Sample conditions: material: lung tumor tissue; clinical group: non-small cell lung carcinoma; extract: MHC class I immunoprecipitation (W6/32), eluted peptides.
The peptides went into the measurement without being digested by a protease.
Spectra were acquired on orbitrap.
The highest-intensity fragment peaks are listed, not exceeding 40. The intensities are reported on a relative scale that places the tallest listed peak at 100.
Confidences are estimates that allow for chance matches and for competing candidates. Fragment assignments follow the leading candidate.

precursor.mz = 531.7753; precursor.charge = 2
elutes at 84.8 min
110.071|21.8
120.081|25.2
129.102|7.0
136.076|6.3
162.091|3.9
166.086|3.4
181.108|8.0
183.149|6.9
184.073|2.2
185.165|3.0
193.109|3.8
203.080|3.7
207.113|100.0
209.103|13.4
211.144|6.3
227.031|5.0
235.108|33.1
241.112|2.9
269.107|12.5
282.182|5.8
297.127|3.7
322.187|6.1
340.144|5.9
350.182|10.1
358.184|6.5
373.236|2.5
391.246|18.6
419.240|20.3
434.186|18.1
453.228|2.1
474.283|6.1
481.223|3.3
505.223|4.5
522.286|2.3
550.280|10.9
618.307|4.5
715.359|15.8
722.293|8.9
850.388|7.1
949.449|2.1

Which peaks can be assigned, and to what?
m/z 110.071: immonium H
m/z 120.081: immonium F
m/z 166.086: y1
m/z 181.108: internal-AH-CO
m/z 183.149: internal-LP-CO
m/z 207.113: a2
m/z 209.103: internal-AH
m/z 211.144: internal-LP
m/z 235.108: b2
m/z 241.112: internal-HM-CO
m/z 269.107: internal-HM
m/z 282.182: internal-PLA
m/z 297.127: y2
m/z 322.187: internal-LAH
m/z 340.144: internal-AHM
m/z 358.184: y6²⁺
m/z 419.240: internal-PLAH
m/z 434.186: y3
m/z 453.228: internal-LAHM
m/z 505.223: y4
m/z 550.280: internal-PLAHM
m/z 618.307: y5
m/z 715.359: y6

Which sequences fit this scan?
SFLPLAHMF, probability 0.99

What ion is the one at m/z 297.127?
m/z: 297.127 | Ion: y2 | Description: the last 2 residues (MF), charge 1+

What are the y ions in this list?
y1, y2, y3, y4, y5 and y6.

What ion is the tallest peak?
Ion a2 is the peak at m/z 207.113: the first 2 residues (SF), charge 1+, minus CO.

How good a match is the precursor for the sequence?
The deviation from the calculated m/z of 531.7757 is -0.7 ppm.